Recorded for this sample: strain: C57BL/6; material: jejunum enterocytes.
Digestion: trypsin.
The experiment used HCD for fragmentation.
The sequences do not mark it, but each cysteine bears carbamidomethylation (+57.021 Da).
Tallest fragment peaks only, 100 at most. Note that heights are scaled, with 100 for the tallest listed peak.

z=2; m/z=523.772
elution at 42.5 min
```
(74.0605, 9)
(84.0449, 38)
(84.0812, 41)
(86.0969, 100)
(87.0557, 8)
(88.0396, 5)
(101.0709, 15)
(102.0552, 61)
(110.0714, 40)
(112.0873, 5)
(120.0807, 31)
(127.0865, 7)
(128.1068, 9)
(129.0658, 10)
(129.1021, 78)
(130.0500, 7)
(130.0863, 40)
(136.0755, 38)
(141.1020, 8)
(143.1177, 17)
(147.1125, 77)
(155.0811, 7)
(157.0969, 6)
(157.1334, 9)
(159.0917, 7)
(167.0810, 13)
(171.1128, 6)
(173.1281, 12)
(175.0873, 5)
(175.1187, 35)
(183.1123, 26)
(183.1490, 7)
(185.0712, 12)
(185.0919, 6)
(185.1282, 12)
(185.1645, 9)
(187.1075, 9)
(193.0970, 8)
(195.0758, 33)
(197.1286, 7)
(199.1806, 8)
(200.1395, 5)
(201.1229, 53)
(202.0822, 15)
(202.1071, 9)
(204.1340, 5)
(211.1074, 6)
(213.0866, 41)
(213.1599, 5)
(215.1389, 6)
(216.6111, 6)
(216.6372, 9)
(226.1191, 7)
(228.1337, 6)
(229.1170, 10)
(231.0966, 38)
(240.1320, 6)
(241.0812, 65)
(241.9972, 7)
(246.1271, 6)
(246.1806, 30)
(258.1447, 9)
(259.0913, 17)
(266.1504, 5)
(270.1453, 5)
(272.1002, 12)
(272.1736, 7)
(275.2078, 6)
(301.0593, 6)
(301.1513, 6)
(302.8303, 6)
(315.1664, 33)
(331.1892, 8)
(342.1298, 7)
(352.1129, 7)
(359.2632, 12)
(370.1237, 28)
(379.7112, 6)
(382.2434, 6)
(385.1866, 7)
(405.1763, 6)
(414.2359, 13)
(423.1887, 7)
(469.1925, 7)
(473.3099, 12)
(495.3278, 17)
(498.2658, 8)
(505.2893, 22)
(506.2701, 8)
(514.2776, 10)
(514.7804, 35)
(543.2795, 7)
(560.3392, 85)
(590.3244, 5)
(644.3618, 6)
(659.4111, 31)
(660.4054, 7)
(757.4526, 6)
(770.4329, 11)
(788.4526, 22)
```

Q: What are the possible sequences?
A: EEEVSNLVK
Estimated probability: 99%
Close rivals: nothing close

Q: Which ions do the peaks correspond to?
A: 84.0449 = imm(E-H2O) | 84.0812 = imm(K-NH3) | 86.0969 = imm(L/I) | 87.0557 = imm(N) | 102.0552 = a_1 | 129.1021 = y_1-H2O | 130.0863 = y_1-NH3 | 147.1125 = y_1 | 231.0966 = a_2 | 241.0812 = b_2-H2O | 246.1806 = y_2 | 259.0913 = b_2 | 301.1513 = internal-VSN | 315.1664 = internal-SNL | 359.2632 = y_3 | 370.1237 = b_3-H2O | 414.2359 = internal-VSNL | 469.1925 = b_4-H2O | 473.3099 = y_4 | 560.3392 = y_5 | 659.4111 = y_6 | 770.4329 = y_7-H2O | 788.4526 = y_7

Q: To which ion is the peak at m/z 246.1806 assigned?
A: The ion at m/z 246.1806 is y_2, corresponding to the last 2 residues (VK), charge 1+.

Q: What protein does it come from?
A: Peroxisomal trans-2-enoyl-CoA reductase (Pecr, Q99MZ7), residues 84 to 92.

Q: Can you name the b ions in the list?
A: b2.